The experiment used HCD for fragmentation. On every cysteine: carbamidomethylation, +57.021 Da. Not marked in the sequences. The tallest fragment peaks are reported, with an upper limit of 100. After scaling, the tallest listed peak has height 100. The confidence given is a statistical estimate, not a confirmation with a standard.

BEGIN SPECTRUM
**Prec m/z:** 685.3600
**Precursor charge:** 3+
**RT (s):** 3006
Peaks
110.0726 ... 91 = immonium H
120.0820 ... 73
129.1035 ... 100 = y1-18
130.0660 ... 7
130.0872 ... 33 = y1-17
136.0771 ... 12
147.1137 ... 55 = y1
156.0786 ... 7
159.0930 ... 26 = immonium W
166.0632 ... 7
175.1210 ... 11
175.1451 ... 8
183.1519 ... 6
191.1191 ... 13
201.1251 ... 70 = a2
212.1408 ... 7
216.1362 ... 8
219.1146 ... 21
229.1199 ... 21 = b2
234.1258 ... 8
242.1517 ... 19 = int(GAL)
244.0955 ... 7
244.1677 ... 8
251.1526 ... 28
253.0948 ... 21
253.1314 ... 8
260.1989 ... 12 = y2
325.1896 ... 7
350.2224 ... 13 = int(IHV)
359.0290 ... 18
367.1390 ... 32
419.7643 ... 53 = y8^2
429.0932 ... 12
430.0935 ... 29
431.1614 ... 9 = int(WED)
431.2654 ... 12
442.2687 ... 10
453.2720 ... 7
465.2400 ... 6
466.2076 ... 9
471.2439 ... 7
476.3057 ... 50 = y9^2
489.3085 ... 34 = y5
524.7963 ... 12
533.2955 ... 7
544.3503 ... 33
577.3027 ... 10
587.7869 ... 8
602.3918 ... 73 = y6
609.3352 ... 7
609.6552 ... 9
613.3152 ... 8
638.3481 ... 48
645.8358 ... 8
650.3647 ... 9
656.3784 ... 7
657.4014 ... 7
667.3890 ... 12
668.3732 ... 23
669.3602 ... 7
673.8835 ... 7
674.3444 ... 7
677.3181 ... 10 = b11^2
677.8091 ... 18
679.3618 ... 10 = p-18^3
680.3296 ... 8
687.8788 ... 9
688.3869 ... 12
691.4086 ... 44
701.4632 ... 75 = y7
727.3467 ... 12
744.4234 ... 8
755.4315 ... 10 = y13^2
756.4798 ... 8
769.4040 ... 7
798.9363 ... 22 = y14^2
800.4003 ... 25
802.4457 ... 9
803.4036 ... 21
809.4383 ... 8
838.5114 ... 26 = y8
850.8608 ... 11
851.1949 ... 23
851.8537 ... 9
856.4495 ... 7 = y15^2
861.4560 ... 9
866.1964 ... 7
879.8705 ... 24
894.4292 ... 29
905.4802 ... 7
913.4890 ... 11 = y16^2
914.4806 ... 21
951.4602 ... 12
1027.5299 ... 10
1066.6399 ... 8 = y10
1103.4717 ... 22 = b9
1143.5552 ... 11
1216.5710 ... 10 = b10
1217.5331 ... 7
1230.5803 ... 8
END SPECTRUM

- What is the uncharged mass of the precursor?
  The value is 2053.058 Da, the product of (m/z − 1.00728) and 3.

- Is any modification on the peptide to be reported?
  No modifications to list.

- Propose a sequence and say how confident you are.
  1. DLNDSKWEDIHVITGALK (0.99)

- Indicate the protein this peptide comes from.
  Rho GTPase-activating protein 12 (ARHGAP12, Q8IWW6), residues 714 to 731.

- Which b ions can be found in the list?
  b2, b9, b10 and b11.